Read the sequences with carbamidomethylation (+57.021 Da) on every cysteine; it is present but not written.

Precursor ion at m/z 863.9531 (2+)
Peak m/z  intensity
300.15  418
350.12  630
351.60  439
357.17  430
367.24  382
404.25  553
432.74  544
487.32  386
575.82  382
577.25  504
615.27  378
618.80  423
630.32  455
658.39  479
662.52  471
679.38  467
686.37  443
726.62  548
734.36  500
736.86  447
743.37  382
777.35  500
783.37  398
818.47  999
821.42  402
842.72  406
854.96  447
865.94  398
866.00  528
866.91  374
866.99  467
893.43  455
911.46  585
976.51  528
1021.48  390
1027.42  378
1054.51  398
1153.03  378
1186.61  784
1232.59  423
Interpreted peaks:
- 487.32: y4
- 818.47: y7
- 1186.61: y11
- 743.37: y14^2+
- 357.17: b3
- 734.36: b14^2+
- 854.96: precursor-H2O^2+
Peptide: LQDIASGSHPFSQVLK
Certainty: 55%
Could also be: another sequence or form 45%
Observed mass: 1725.892 Da

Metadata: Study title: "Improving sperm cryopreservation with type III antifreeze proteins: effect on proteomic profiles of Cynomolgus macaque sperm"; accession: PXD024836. Experimental condition: organism: Macaca fascicularis; material: sperm. Peptides were produced with trypsin as the protease. Instrument = timsTOF Pro.